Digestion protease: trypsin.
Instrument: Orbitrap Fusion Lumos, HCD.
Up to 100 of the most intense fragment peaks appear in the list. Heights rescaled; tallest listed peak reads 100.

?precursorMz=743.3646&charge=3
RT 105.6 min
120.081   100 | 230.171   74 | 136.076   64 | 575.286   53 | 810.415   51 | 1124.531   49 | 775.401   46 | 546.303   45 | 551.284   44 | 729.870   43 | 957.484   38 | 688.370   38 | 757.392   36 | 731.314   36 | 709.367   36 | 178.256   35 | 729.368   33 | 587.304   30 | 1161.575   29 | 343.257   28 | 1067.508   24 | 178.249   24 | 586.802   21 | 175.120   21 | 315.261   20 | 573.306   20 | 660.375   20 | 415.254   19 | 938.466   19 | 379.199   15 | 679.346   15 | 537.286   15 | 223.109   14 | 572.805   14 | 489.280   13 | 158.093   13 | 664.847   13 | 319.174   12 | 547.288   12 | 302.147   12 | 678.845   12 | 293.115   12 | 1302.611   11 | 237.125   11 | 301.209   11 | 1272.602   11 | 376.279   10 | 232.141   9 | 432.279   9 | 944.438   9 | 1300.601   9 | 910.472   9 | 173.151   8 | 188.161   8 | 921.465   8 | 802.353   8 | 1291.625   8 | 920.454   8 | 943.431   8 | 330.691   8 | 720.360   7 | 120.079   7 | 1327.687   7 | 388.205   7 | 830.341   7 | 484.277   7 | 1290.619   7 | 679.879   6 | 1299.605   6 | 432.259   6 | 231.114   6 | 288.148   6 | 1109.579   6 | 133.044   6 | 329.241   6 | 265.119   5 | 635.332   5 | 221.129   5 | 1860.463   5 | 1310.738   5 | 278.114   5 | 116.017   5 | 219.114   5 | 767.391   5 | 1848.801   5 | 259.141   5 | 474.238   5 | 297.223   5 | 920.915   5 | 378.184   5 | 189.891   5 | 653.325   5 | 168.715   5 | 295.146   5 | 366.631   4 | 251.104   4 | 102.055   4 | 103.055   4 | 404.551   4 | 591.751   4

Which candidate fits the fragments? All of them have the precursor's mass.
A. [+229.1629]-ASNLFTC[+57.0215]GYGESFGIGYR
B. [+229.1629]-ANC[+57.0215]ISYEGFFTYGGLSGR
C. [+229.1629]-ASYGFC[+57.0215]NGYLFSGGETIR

B fits best.

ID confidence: high, 99%
Peak labels: 102.055 = imm(E), 120.081 = imm(F), 133.044 = imm(C(cam)), 136.076 = imm(Y), 158.093 = y1-NH3, 175.120 = y1, 223.109 = internal SY-CO, 230.171 = cleaved tag, 232.141 = y2, 237.125 = internal TY-CO, 251.104 = internal SY, 265.119 = internal TY, 278.114 = internal YGG, 293.115 = internal YE, 295.146 = internal FF, 301.209 = b1, 302.147 = y3-NH3, 319.174 = y3, 415.254 = b2, 432.259 = y4, 489.280 = y5, 546.303 = y6, 547.288 = a3, 575.286 = b3, 660.375 = a4, 688.370 = b4, 709.367 = y7, 757.392 = b5-H2O, 775.401 = b5, 810.415 = y8, 910.472 = a6, 920.454 = b6-H2O, 921.465 = b6-H2O M+1, 938.466 = b6, 957.484 = y9, 1067.508 = b7, 1124.531 = b8, 1161.575 = y11, 1272.602 = y12-H2O, 1290.619 = y12, 1291.625 = y12 M+1